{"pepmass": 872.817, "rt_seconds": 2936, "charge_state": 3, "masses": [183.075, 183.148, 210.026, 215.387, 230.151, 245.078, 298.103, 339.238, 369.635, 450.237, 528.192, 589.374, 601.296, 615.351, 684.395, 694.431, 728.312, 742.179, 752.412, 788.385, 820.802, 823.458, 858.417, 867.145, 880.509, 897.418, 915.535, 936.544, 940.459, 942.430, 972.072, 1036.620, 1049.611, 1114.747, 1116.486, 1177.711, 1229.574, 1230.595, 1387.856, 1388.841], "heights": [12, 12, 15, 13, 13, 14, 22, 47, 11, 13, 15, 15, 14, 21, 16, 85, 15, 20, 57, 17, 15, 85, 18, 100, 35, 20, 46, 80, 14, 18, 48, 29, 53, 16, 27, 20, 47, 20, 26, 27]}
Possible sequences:
  EADETKLAEEIPLKILAHNGLVGR (90%)
Modified residues: none | Calculated monoisotopic mass: 2615.4283 Da | Share of listed intensity explained: 70% | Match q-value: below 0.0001 | From protein: Insulin-like growth factor 2 mRNA-binding protein 2 (IGF2BP2, Q9Y6M1)
Matched peaks: 183.075 -> b2-H2O, 230.151 -> int TK, 245.078 -> int DE, 298.103 -> b3-H2O, 339.238 -> int PLK, 528.192 -> b5-H2O, 615.351 -> y6, 694.431 -> y13^2, 752.412 -> y7, 823.458 -> y8, 858.417 -> b8, 867.145 -> parent-NH3^3, 915.535 -> y17^2, 936.544 -> y9, 972.072 -> y18^2, 1049.611 -> y10, 1116.486 -> b10, 1177.711 -> y11, 1229.574 -> b11, 1387.856 -> y13

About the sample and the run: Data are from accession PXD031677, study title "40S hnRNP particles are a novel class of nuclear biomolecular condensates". The sample derives from Homo sapiens. Cleaved with trypsin.